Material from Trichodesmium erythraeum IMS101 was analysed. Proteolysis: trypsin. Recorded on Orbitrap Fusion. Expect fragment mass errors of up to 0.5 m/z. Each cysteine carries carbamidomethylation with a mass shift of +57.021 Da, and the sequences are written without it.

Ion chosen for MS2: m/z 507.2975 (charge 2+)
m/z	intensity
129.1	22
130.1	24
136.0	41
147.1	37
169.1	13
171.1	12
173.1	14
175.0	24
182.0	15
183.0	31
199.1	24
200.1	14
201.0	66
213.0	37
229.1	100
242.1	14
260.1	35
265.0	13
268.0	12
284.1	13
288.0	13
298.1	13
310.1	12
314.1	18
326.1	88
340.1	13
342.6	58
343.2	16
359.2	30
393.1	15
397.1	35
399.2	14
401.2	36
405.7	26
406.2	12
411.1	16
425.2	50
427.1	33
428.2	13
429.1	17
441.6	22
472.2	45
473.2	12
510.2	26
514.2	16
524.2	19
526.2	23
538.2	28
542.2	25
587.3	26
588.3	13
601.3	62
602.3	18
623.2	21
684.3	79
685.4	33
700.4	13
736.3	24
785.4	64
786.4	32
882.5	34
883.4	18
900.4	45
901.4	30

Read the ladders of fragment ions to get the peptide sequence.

At charge 2+, a precursor m/z of 507.2975 gives a neutral mass of 1012.580 Da.

y ladder as read from the C-terminus, with water plus a proton (19.018) as the base:
y1 147.1: +128.1 = K/Q
y2 260.1: +113.0 = L/I
y3 359.2: +99.1 = V
y4 472.2: +113.0 = L/I
y5 587.3: +115.1 = D
y6 684.3: +97.0 = P
y7 785.4: +101.1 = T
y8 900.4: +115.0 = D
Mass difference, last y ion to MH+: 113.2 = L/I

b ladder, read from the N-terminal end, beginning with a proton (1.007):
b2 229.1: +228.1 = a gap consistent with D + L/I, or E + V, or M + P, or N + N
b4 427.1: +198.0 = a gap consistent with P + T, or V + V
b5 542.2: +115.1 = D

The sequence assigned to this spectrum is IDTPDIVLK, and its computed mass is 1012.580 Da. Caveat: nothing in these steps tells L from I or K from Q.

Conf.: secure, 99%
Fragment ions:
y1-H2O: 129.1
y1: 147.1
a2: 201.0
b2: 229.1
y2-H2O: 242.1
y2: 260.1
y6 2+: 342.6
y3: 359.2
y7 2+: 393.1
b4: 427.1
b4 isotope: 428.2
y4: 472.2
y4 isotope: 473.2
a5: 514.2
b5-H2O: 524.2
b5: 542.2
y5: 587.3
y5 isotope: 588.3
y6: 684.3
y6 isotope: 685.4
b7-H2O: 736.3
y7: 785.4
y7 isotope: 786.4
y8: 900.4
y8 isotope: 901.4